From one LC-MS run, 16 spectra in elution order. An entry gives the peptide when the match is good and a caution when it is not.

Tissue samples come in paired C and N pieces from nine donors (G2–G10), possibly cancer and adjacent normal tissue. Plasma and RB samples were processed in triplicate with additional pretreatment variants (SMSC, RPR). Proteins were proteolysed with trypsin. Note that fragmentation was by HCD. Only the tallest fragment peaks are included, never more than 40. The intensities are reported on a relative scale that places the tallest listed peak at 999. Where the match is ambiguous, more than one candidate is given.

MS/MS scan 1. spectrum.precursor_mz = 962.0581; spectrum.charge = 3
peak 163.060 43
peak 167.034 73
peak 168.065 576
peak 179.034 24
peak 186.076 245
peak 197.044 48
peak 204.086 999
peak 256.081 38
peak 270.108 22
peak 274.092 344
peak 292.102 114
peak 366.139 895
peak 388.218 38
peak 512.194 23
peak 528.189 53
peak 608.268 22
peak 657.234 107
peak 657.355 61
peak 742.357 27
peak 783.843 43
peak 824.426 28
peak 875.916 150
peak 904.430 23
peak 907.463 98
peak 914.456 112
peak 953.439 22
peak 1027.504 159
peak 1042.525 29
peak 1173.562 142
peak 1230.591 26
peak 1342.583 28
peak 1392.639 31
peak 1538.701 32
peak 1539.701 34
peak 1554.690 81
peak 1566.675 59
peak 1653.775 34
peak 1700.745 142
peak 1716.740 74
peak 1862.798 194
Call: no confident match

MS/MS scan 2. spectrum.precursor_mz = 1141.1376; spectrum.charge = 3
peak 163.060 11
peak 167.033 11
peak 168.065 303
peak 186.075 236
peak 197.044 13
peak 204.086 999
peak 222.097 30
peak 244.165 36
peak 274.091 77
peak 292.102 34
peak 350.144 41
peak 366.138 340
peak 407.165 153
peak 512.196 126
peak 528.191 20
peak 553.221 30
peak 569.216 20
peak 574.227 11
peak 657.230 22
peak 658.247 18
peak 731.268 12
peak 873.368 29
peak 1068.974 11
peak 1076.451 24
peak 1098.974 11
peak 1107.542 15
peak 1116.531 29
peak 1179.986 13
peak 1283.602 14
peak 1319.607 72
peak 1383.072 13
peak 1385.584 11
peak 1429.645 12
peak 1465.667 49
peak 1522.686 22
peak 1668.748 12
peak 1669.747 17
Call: N(HexNAc6Hex4Fuc1NeuAc1)EC(cam)GILADPK selected as M+1
Confidence: very likely
Peak assignments:
mz,ion
204.086,HexNAc
366.138,HexHexNAc
168.065,HexNAc-2H2O
186.075,HexNAc-H2O
512.196,HexHexNAcFuc
274.091,NeuAc-H2O
1319.607,Y1
1465.667,Y1+Fuc
244.165,y(2)
292.102,NeuAc
1116.531,Y0
873.368,b(8)
1522.686,Y2
657.230,HexHexNAcNeuAc
528.191,Hex2HexNAc
1669.747,Y2+Fuc 13C
1668.748,Y2+Fuc
574.227,b(5)

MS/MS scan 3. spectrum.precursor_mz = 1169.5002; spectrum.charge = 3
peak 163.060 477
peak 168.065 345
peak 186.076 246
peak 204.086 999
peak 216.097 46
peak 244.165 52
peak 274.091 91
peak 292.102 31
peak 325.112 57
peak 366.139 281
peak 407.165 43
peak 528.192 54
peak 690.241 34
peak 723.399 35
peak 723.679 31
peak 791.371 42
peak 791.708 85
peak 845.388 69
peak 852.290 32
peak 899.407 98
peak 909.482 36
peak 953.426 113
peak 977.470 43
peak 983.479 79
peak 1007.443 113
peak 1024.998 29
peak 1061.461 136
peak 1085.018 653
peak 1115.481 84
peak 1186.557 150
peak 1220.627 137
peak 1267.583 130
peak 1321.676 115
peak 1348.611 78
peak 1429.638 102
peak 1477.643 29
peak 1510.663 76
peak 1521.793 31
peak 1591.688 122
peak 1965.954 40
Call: SQNDTVTPDVWYTSKPK plus an N-glycan near 1541 Da; its composition is open
Confidence: very likely
Peak assignments:
mz,ion
204.086,HexNAc
1085.018,Y1^2
168.065,HexNAc-2H2O
366.139,HexHexNAc
186.076,HexNAc-H2O
1186.557,Y2^2
1220.627,y(10)
1267.583,Y3^2
1321.676,y(11)
953.426,Y5^3
1429.638,Y5^2
899.407,Y4^3
791.708,Y2^3 13C
983.479,Y0^2
1348.611,Y4^2
845.388,Y3^3
528.192,Hex2HexNAc
244.165,y(2)
216.097,b(2)
791.371,Y2^3
1965.954,Y0
909.482,y(7)
723.399,y(6)
723.679,Y1^3
1521.793,y(13)

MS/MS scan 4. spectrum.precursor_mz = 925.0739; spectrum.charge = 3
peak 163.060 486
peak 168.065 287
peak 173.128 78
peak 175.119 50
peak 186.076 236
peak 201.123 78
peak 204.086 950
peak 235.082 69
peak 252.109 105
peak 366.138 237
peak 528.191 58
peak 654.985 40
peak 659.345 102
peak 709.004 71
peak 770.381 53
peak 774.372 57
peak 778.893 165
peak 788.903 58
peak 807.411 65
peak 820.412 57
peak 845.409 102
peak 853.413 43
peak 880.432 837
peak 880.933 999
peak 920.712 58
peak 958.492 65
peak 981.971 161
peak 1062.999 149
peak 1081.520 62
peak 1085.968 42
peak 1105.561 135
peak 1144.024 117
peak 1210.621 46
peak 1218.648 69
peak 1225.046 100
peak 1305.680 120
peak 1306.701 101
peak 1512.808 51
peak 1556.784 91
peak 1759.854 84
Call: NHSIFLADINQER with an N-glycan of about 1216 Da, composition not settled
Confidence: very likely
Peak assignments:
mz,ion
204.086,HexNAc
880.432,b(8)-H2O
168.065,HexNAc-2H2O
366.138,HexHexNAc
186.076,HexNAc-H2O
778.893,Y0^2
981.971,Y2^2
1062.999,Y3^2
1105.561,y(9)
1305.680,y(11)
1144.024,Y4^2
252.109,b(2)
845.409,y(7)
659.345,y(5)
1225.046,Y5^2
1556.784,Y0
1759.854,Y1
173.128,int(SI-CO)
201.123,int(SI)
709.004,Y3^3
235.082,b(2)-NH3
1218.648,y(10)
958.492,y(8)
528.191,Hex2HexNAc
774.372,y(6)
175.119,y(1)
654.985,Y2^3

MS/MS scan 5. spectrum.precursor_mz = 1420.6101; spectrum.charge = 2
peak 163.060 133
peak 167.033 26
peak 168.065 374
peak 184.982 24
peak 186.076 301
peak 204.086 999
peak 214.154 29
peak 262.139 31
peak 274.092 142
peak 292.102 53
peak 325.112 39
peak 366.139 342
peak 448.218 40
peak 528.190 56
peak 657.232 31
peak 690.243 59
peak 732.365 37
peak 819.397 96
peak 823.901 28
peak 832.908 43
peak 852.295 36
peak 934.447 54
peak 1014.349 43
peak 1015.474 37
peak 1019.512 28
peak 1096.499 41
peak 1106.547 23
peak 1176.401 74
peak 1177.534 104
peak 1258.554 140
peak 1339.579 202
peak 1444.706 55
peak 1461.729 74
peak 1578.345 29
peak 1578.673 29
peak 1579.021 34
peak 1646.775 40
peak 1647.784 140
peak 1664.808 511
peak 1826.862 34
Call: QINSSISGNLWDK plus an N-glycan near 1378 Da; its composition is open
Confidence: very likely
Peak assignments:
mz,ion
204.086,HexNAc
1664.808,Y1
168.065,HexNAc-2H2O
366.139,HexHexNAc
186.076,HexNAc-H2O
1177.534,Y5^2
819.397,y(7)
1461.729,Y0
528.190,Hex2HexNAc
934.447,Y2^2
832.908,Y1^2
1096.499,Y4^2
448.218,y(3)
732.365,y(6)
1015.474,Y3^2
262.139,y(2)
214.154,a(2)
1019.512,y(9)
1106.547,y(10)

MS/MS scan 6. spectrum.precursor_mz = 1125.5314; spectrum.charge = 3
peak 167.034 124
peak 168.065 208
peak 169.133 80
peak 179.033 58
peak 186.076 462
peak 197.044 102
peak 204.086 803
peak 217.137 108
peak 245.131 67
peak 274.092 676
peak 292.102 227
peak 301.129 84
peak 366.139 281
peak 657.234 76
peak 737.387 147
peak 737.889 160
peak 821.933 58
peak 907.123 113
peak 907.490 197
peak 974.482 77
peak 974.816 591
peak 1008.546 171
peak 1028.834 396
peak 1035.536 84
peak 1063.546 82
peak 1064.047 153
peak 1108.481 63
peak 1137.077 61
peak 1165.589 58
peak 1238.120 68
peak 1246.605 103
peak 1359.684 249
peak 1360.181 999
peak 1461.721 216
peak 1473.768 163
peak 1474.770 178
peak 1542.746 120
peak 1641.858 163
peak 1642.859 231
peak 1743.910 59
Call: unidentified

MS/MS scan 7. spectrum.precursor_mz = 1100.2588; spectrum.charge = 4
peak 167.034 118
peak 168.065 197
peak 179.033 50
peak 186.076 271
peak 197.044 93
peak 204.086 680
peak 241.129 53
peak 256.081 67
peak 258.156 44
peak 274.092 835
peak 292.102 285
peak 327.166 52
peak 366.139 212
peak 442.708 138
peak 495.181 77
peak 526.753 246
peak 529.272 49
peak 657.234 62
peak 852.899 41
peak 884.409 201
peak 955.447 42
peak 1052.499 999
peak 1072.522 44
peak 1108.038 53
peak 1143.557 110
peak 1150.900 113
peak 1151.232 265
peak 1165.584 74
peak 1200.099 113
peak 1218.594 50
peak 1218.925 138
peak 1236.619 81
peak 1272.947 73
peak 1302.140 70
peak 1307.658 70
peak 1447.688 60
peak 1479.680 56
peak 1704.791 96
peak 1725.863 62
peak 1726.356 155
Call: no peptide assigned

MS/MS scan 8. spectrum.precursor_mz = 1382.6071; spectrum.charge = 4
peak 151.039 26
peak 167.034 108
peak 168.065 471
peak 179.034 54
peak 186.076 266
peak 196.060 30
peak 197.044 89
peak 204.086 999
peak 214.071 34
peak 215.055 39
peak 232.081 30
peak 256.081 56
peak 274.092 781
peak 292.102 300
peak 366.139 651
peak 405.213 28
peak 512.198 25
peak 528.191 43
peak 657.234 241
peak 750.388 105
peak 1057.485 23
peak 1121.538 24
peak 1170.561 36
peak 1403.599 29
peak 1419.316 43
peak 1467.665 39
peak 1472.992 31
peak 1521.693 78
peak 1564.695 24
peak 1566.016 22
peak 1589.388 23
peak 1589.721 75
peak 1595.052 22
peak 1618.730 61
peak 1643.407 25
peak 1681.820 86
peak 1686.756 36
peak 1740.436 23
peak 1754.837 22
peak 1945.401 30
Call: no reliable match

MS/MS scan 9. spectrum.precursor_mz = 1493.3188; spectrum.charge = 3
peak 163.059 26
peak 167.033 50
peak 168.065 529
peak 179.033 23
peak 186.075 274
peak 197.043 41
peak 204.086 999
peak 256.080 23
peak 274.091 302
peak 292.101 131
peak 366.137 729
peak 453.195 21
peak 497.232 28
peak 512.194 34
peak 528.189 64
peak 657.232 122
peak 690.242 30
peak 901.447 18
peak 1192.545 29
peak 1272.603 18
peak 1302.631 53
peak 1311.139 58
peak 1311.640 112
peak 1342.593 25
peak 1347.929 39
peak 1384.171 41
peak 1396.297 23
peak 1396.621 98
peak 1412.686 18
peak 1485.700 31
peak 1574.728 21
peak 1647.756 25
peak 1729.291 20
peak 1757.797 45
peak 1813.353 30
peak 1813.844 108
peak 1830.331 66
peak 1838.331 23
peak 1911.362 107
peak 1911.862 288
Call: no reliable match

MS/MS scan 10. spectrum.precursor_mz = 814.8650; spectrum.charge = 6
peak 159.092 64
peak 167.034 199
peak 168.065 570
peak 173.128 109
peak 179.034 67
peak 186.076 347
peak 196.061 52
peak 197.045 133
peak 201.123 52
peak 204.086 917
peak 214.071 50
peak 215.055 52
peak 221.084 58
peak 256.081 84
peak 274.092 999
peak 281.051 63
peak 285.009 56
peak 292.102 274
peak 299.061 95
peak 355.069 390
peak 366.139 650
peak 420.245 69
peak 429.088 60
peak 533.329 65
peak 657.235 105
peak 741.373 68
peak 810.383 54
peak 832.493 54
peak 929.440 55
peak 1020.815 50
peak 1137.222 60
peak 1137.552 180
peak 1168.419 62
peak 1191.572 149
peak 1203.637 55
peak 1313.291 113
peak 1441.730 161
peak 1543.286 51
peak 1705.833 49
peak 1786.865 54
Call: unidentified

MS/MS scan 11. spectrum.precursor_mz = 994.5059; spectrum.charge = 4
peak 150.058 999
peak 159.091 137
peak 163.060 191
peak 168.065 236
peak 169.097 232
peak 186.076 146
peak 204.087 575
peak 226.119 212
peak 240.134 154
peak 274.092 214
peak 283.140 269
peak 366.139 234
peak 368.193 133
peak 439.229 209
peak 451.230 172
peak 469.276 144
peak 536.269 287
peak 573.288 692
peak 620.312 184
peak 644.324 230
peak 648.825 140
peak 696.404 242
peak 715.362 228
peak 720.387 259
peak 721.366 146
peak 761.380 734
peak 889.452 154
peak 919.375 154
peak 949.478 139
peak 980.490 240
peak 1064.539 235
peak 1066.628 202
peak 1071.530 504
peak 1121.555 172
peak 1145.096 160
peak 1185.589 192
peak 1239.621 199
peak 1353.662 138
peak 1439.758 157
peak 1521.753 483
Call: unidentified

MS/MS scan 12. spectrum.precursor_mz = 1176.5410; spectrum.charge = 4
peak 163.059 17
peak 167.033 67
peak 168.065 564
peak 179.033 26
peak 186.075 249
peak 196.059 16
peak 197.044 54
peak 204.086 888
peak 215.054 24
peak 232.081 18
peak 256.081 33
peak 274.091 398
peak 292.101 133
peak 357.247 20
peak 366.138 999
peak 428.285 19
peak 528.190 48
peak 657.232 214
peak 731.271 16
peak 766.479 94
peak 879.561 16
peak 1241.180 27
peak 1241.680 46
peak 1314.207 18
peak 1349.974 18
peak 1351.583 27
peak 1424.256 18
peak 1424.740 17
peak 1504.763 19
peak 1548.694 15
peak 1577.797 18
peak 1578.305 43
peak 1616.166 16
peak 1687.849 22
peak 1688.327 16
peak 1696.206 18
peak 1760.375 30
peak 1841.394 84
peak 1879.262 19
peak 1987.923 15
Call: IYSN(HexNAc5Hex6Fuc1NeuAc1)HSALESLALIPLQAPLK
Confidence: very likely
Peak assignments:
mz,ion
366.138,HexHexNAc
204.086,HexNAc
168.065,HexNAc-2H2O
274.091,NeuAc-H2O
186.075,HexNAc-H2O
657.232,HexHexNAcNeuAc
292.101,NeuAc
766.479,y(7)
528.190,Hex2HexNAc
1241.680,Y1^2 13C
1241.180,Y1^2
357.247,y(3)
428.285,y(4)
1504.763,Y4^2
1314.207,Y1+Fuc^2
879.561,y(8)

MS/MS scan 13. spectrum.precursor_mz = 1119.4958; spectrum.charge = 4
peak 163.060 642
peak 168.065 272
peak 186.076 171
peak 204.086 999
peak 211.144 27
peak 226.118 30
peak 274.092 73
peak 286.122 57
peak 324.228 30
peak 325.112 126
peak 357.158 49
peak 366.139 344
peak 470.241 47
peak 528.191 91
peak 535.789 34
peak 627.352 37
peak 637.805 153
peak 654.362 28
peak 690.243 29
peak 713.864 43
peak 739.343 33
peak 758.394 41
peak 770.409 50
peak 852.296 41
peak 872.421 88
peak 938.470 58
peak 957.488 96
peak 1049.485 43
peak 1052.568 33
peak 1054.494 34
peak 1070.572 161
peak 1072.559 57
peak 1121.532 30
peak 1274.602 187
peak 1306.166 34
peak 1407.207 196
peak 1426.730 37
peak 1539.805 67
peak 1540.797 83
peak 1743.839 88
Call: no reliable match

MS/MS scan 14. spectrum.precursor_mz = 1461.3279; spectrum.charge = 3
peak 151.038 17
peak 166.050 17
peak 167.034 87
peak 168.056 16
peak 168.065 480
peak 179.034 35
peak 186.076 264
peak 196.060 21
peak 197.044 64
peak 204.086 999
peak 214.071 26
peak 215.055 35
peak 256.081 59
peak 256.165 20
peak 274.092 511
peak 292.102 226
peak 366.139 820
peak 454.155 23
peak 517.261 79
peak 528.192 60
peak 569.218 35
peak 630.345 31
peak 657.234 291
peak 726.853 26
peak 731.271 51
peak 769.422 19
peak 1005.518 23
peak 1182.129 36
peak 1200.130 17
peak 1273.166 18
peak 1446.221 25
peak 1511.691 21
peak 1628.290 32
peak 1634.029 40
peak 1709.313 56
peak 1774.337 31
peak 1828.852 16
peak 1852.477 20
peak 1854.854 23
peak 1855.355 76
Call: unknown

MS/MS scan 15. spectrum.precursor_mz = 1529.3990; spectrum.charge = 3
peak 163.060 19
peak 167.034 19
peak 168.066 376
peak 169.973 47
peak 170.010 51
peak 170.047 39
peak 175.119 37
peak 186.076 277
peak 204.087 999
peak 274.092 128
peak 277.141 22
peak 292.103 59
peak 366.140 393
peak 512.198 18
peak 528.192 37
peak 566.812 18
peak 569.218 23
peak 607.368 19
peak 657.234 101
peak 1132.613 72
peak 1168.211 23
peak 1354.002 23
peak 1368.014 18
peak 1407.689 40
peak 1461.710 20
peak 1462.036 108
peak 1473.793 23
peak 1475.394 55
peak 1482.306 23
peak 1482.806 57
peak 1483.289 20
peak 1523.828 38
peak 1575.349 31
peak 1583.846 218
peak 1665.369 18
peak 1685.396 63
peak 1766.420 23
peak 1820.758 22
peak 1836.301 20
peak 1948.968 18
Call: no reliable match

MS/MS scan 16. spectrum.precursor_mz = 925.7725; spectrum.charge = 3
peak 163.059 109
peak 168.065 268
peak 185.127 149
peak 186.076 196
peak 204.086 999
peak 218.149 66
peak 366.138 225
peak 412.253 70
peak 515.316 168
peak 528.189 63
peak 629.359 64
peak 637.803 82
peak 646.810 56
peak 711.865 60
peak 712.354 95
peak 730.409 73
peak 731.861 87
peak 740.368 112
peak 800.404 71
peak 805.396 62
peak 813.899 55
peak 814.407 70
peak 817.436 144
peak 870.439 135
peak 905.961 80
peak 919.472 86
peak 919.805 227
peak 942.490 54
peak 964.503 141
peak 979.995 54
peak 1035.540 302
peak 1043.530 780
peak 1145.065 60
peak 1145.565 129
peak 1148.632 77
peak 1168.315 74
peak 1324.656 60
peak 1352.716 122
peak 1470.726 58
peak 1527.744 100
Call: IAVQFGPGFSWIAN(HexNAc2Hex3)FTK
Confidence: very likely
Peak assignments:
mz,ion
204.086,HexNAc
1043.530,Y1^2
168.065,HexNAc-2H2O
366.138,HexHexNAc
186.076,HexNAc-H2O
185.127,b(2)
1145.565,Y2^2 13C
800.404,y(14)^2
412.253,b(4)
528.189,Hex2HexNAc
1145.065,Y2^2
1324.656,y(12)
1470.726,b(14)-H2O